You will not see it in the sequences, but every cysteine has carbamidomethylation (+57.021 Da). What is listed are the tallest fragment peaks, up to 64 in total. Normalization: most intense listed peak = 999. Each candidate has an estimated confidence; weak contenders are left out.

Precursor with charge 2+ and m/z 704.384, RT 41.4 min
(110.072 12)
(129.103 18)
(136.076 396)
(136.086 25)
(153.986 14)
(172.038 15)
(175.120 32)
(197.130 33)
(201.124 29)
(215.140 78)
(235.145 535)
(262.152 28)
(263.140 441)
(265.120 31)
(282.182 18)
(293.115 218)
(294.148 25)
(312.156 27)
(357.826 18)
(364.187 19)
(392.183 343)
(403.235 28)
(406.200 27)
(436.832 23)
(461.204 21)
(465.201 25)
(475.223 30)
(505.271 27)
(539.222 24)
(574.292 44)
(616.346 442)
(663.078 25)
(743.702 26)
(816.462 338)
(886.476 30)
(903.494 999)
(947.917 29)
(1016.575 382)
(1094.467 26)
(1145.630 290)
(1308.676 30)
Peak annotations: 136.076 immonium Y; 175.120 y1; 201.124 int IS; 235.145 a2; 262.152 y2; 263.140 b2; 265.120 int YE-CO; 293.115 int YE; 364.187 a3; 392.183 b3; 406.200 int YEI; 505.271 b4; 574.292 b5-H2O; 616.346 y6; 816.462 y8; 886.476 y9-NH3; 903.494 y9; 1016.575 y10; 1145.630 y11; 1308.676 y12
Putative peptide: VYEISLSPTGVSR [99%]
Molecular formula: C62H102N16O21 | Share of listed intensity explained: 90% | Cleavages seen: 8 of 12 | Precursor neutral mass: 1406.753 Da | Order taken from the database: L6-S7, P8-V11

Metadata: The specimen is from Homo sapiens. Fragmentation: HCD.